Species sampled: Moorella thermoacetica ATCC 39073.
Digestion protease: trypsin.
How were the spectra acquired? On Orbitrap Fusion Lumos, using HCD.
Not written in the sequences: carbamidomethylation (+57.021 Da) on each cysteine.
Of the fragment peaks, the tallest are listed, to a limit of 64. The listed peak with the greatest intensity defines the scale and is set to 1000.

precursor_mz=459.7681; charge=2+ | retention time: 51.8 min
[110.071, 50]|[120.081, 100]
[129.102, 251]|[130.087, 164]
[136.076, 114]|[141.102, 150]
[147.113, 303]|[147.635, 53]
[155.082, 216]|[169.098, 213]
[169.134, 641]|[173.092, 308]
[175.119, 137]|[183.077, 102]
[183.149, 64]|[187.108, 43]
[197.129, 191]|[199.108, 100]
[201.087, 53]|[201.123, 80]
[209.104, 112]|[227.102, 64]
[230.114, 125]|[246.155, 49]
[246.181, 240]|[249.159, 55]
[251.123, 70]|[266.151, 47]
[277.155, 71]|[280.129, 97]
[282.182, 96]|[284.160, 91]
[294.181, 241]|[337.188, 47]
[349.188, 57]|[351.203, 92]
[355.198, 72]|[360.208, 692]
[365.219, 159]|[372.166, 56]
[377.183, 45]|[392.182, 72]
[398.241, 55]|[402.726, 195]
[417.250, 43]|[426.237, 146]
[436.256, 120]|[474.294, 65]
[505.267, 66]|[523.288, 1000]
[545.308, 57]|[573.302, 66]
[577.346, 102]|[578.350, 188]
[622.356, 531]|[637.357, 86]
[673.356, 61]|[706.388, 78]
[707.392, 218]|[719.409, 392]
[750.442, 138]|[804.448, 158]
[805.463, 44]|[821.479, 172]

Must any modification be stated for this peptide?
None to report.

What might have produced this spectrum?
* PALYLDVK, probability 0.99

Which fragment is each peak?
| m/z | ion |
|---|---|
| 147.113 | y1 |
| 129.102 | y1-H2O |
| 246.181 | y2 |
| 169.098 | b2 |
| 402.726 | y7-NH3++ |
| 821.479 | y7 |
| 130.087 | y1-NH3 |
| 804.448 | y7-NH3 |
| 141.102 | a2 |
| 750.442 | y6 |
| 136.076 | immonium Y |
| 282.182 | b3 |
| 637.357 | y5 |
| 392.182 | int. YLD |
| 505.267 | int. LYLD |
| 474.294 | y4 |
| 673.356 | b6 |